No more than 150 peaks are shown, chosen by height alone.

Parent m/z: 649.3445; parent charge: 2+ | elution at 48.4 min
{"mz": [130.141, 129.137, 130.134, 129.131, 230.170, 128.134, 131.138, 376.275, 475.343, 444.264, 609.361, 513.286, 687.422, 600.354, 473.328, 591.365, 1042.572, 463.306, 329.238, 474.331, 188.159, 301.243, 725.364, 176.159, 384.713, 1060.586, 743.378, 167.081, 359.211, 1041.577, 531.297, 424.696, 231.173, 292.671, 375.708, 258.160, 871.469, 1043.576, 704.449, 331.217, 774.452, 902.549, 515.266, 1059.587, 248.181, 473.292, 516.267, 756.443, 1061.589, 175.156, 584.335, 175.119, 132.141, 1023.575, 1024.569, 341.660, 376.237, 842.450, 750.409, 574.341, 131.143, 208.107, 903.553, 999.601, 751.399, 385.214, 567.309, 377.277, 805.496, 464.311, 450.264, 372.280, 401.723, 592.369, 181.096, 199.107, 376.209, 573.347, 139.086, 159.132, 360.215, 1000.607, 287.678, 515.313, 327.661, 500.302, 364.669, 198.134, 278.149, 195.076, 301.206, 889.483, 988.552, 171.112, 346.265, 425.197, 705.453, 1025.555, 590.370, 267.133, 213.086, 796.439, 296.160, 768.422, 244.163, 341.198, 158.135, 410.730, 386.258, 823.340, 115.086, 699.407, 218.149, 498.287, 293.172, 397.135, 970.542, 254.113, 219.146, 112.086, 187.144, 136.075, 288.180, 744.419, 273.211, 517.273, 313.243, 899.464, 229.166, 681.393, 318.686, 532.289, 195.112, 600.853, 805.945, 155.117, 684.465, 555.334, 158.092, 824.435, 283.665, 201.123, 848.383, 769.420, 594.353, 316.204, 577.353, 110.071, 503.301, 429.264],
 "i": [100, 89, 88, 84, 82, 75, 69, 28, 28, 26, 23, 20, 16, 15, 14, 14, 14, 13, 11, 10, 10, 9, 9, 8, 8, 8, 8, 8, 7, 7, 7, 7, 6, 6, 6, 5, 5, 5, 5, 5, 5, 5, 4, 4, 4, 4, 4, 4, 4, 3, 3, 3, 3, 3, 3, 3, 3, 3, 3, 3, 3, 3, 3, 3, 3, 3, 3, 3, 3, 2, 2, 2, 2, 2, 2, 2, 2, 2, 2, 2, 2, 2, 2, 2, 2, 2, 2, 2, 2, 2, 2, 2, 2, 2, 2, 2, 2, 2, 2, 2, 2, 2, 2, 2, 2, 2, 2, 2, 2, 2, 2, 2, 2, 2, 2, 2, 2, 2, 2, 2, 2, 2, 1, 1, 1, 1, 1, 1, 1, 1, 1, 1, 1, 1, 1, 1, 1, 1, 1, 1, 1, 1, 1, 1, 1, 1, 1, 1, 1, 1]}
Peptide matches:
- (tmt)-VDS(ph)PDVK(tmt) (99%)
Calculated mass: 1296.6732 Da
Error: +0.9 ppm
Explained intensity: 65%
From protein: Hepatoma-derived growth factor-related protein 2 (HDGFL2, Q7Z4V5)
Precursor neutral mass: 1296.674 Da
Peak assignments:
128.134	reporter
129.131	reporter
129.137	reporter
130.134	reporter
130.141	reporter
131.138	reporter
131.143	reporter
132.141	reporter iso1
230.170	whole tag
231.173	whole tag iso1
301.243	a1
329.238	b1
376.275	y1
377.277	y1 iso1
444.264	b2
475.343	y2
513.286	b3-H3PO4
573.347	y3-NH3
590.370	y3
600.354	prec-H3PO4²⁺
600.853	prec-H3PO4²⁺ iso1
687.422	y4
725.364	b5-H3PO4
756.443	y5-H3PO4
823.340	b5
824.435	b6-H3PO4
871.469	y6-H3PO4

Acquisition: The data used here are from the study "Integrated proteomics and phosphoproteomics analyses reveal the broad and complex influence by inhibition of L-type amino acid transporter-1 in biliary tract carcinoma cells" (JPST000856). The biological source of the sample is Homo sapiens. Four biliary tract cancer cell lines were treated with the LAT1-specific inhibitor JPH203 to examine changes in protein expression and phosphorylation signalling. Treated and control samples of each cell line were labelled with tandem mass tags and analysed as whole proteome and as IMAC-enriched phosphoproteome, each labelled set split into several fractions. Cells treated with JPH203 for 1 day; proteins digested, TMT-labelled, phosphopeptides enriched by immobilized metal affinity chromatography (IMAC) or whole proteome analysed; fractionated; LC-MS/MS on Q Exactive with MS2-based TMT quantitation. Experimental condition: strain: KKU-100; material: biliary tract cancer cells; extract: IMAC phosphopeptide enrichment. Digest: trypsin. Note that the instrument was Q Exactive.